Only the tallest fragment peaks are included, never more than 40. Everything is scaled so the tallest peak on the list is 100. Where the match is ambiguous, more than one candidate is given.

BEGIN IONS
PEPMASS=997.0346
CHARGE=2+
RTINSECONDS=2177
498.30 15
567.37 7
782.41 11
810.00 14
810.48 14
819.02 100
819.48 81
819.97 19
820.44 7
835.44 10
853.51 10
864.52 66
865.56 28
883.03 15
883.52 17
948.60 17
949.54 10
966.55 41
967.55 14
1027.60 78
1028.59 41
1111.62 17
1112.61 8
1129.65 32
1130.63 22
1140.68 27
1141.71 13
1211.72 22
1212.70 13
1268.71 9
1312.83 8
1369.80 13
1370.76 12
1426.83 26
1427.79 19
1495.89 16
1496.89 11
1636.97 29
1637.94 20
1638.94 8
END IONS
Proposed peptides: {"DLQPIGGTAIYPLGVYSTK": "confident"}
Modified residues: none | Monoisotopic mass: 1992.0568 Da | Precursor mass error: -1.1 ppm | Cleavages seen: 10 of 18 | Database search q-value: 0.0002 | Protein: NLPA lipoprotein (Blon_1721, B7GSW7) | Order not shown by the fragments: D1-L2, P4-I5, P12-V15, Y16-K19
Assignments: 498.30 = y4+ | 864.52 = y8+ | 1027.60 = y9+ | 1140.68 = y10+ | 1211.72 = y11+ | 1312.83 = y12+ | 1369.80 = y13+ | 1426.83 = y14+ | 1636.97 = y16+ | 819.02 = y16++ | 883.03 = y17++ | 567.37 = b5+ | 782.41 = b8+ | 853.51 = b9+ | 966.55 = b10+ | 1129.65 = b11+ | 1495.89 = b15+ | 810.00 = y16-H2O++ | 835.44 = b9-H2O+ | 948.60 = b10-H2O+ | 1111.62 = b11-H2O+ | 865.56 = y8+ isotope | 967.55 = b10+ isotope | 1028.59 = y9+ isotope | 1130.63 = b11+ isotope | 1141.71 = y10+ isotope | 1212.70 = y11+ isotope | 1370.76 = y13+ isotope | 1427.79 = y14+ isotope | 1496.89 = b15+ isotope | 1637.94 = y16+ isotope

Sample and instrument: Species listed for the study: Bifidobacterium longum subsp. infantis and Bifidobacterium longum subsp. infantis ATCC 15697 = JCM 1222 = DSM 20088. Sample conditions: strain: ATCC 15697 (UMA 272); material: cells; medium: modified MRS with L-cysteine 0.03% only; time: mid-exponential phase. The digest was prepared with trypsin. Acquisition was done on Orbitrap Fusion. Fragments were measured at unit resolution, so match them within 0.5 m/z.